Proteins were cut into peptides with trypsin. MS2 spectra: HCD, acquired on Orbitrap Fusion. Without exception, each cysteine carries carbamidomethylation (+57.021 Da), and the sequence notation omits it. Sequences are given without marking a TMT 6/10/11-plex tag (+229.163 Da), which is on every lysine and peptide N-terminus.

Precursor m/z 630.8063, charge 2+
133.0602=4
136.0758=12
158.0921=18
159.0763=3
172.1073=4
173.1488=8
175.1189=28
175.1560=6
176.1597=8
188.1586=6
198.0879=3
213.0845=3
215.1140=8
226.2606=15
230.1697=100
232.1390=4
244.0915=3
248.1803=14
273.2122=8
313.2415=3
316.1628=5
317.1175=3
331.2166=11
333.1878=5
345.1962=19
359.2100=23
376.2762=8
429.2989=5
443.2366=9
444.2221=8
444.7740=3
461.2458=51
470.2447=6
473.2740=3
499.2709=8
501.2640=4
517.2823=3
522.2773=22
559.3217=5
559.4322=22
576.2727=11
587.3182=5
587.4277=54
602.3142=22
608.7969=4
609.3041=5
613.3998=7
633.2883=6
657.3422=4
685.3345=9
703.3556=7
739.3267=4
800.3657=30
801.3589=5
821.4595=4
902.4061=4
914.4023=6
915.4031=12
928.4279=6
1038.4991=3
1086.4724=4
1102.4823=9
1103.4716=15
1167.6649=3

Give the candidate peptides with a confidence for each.
EYYN(+0.98)QTGR [0.99]

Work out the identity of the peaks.
imm(Y) = 136.0758, y1-NH3 = 158.0921, y1 = 175.1189, y2-NH3 = 215.1140, tag ion = 230.1697, y2 = 232.1390, y3-NH3 = 316.1628, a1 = 331.2166, y3 = 333.1878, b1 = 359.2100, y4-H2O = 443.2366, y4-NH3 = 444.2221, y4 = 461.2458, b2 = 522.2773, y5 = 576.2727, a3 = 657.3422, b3 = 685.3345, y6 = 739.3267, b4 = 800.3657, y7 = 902.4061, b5 = 928.4279, b7 = 1086.4724

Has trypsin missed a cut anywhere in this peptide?
Missed sites: 0.

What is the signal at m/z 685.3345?
It is b3 at m/z 685.3345: the first 3 residues (EYY), charge 1+.